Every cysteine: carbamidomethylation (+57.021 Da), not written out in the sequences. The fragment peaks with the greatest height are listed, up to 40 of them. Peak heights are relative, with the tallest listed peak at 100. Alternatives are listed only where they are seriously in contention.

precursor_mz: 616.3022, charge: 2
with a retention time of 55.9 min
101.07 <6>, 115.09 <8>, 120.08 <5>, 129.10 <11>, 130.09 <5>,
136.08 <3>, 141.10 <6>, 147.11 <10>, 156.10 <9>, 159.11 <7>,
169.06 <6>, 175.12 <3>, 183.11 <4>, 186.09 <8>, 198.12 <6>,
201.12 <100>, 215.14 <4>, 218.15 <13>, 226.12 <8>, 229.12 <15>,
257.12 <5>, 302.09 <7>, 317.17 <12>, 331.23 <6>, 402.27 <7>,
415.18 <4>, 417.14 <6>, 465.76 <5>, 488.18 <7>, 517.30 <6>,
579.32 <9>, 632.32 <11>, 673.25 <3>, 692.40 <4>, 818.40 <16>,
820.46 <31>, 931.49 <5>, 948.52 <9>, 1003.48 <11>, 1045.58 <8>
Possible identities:
#1 DIGQWDDAIAK (99%)
Modifications: none | Molecular formula: C54H82N14O19 | Monoisotopic mass: 1230.5881 Da | Order taken from the database: D1-I2, G3-Q4
Fragment matches: imm(Q) = 101.07, y1-H2O = 129.10, y1-NH3 = 130.09, y1 = 147.11, internal-GQ = 186.09, a2 = 201.12, y2 = 218.15, b2 = 229.12, internal-DDA = 302.09, y3 = 331.23, y4 = 402.27, internal-DDAI = 415.18, internal-WDD = 417.14, internal-WDDA = 488.18, y5 = 517.30, y6 = 632.32, y7 = 818.40, y9 = 1003.48

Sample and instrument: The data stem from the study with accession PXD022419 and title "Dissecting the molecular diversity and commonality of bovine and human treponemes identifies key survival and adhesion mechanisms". Enzymatic digestion was performed using trypsin. Instrument: Q Exactive.